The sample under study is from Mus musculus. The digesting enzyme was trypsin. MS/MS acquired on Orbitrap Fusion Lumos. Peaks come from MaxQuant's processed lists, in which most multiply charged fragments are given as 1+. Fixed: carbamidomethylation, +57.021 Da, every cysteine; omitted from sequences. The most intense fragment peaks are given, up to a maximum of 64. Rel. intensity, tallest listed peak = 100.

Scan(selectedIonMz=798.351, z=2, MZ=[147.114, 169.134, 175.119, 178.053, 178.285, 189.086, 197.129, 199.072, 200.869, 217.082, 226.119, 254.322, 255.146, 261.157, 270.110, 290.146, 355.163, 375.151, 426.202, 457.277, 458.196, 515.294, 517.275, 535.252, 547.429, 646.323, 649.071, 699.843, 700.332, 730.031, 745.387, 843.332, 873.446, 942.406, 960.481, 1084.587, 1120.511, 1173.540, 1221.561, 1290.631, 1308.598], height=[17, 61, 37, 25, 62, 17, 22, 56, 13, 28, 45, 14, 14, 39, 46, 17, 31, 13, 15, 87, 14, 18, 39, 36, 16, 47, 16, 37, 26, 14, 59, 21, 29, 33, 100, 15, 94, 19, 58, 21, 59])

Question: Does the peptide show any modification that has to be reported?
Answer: No modification to report.

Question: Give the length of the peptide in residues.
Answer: Residues: 14.

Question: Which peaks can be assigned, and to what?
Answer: 175.12 y1 | 290.15 y2 | 517.28 y4 | 646.32 y5 | 745.39 y6 | 873.45 y7 | 960.48 y8 | 1120.51 y9 | 1221.56 y10 | 1308.60 y11 | 217.08 b2 | 375.15 b4 | 199.07 b2-18 | 270.11 b3-18 | 458.20 b5-18 | 189.09 a2

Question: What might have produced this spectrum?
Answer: DTASTCSQVENLDR, probability 0.99

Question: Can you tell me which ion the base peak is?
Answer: Ion y8 is the peak at m/z 960.481: the last 8 residues (SQVENLDR), charge 1+.

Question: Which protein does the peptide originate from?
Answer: Leucine-rich repeat and WD repeat-containing protein 1 (LRWD1, Q8BUI3), residues 126 to 139.

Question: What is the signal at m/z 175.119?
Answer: The annotation at m/z 175.119 is y1, which stands for the last residue (R), charge 1+.

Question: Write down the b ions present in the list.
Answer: b2 and b4.